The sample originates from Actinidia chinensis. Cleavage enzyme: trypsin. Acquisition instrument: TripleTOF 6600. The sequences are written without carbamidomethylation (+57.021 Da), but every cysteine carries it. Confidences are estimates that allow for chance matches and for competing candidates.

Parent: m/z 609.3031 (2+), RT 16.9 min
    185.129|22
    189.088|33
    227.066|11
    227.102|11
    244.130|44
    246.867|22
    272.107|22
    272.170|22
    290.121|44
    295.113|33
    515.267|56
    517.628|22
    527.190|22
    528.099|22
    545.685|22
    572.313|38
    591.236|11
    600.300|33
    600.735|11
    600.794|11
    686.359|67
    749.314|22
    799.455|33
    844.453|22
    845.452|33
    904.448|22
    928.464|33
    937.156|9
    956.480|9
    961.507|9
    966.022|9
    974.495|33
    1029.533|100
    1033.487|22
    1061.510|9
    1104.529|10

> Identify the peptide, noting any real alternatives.
- GMTELNDGKPR - secure

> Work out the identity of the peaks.
1029.533	y9
686.359	y6
515.267	y9(2+)
290.121	b3
572.313	y5
600.300	prec-H2O(2+)
799.455	y7
272.107	b3-H2O
272.170	y2
600.794	prec-NH3(2+)

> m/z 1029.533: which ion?
Peak m/z 1029.533 -> y9: the last 9 residues (TELNDGKPR), charge 1+.

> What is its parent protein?
E1 ubiquitin-activating enzyme (CEY00_Acc25796, A0A2R6PPP0), residues 399 to 409 (other genes whose proteins hold it: 2).